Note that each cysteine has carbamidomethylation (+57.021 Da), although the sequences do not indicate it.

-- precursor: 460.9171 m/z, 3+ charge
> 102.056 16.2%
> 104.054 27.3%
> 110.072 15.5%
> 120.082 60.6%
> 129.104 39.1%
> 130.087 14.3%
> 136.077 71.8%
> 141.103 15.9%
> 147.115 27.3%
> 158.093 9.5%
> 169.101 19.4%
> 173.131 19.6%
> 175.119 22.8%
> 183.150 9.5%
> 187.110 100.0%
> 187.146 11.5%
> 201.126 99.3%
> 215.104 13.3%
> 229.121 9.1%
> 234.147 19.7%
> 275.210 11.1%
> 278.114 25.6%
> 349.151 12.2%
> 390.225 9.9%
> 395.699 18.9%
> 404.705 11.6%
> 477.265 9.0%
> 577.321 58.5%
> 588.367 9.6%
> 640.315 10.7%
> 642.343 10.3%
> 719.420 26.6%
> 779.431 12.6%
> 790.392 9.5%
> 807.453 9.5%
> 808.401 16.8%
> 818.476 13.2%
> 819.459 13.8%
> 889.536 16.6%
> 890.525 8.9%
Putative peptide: DVYNAVMDVVKK
Estimated confidence: 99%
Molecular formula: C61H101N15O19S
Calculated mass: 1379.7119 Da
Error: +12.7 ppm
Protein match: FACT complex subunit SPT16 (SUPT16H, Q9Y5B9)
Protein positions: 324-335
Organism: Homo sapiens
Neutral mass: 1379.729 Da
Termini: one end was not made by the enzyme
Labelled peaks:
- 104.054: imm M
- 129.104: y1-H2O+
- 130.087: y1-NH3+
- 136.077: imm Y
- 147.115: y1+
- 187.110: a2+
- 215.104: b2+
- 275.210: y2+
- 349.151: internal-YNA
- 588.367: y5+
- 719.420: y6+
- 818.476: y7+
- 889.536: y8+

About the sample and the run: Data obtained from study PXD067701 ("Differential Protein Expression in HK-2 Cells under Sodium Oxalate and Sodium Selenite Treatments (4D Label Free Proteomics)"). The biological source of the sample is Homo sapiens. Conditions of this sample: strain: HK-2; material: cells. Digested with trypsin. The spectra come from Q Exactive, and fragmentation was by HCD.